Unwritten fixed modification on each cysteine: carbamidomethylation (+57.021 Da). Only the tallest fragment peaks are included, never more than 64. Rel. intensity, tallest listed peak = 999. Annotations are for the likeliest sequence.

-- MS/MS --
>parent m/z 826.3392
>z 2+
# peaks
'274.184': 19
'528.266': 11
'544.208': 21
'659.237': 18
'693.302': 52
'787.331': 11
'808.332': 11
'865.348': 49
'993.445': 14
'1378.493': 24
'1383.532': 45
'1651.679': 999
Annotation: 693.302 (y6), 808.332 (y7 +D), 865.348 (y8 +G), 993.445 (y9 +K), 1383.532 (y12 +CDD), 544.208 (b4), 659.237 (b5 +D), 787.331 (b6 +K), 1378.493 (b12), 1651.679 (prec)
Proposed peptides: {"[+26.0157]-IECDDKGDGSCDVR": "85%"}
Mods: an acetaldehyde adduct on the N-terminus; Mass error: +1.5 ppm; Share of listed intensity explained: 98%; Cleavages seen: 7 of 13; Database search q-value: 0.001; Neutral mass: 1650.664 Da; Residues the ladder does not order: I1-E2, C3-D4, G9-D12, V13-R14

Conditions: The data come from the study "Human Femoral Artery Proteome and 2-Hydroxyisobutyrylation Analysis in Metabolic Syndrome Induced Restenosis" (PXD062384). Taxonomy: Homo sapiens. Digestion was done with trypsin. Acquisition instrument: timsTOF Pro. The peak lists were processed by MaxQuant, which moves fragments of known charge to their 1+ m/z.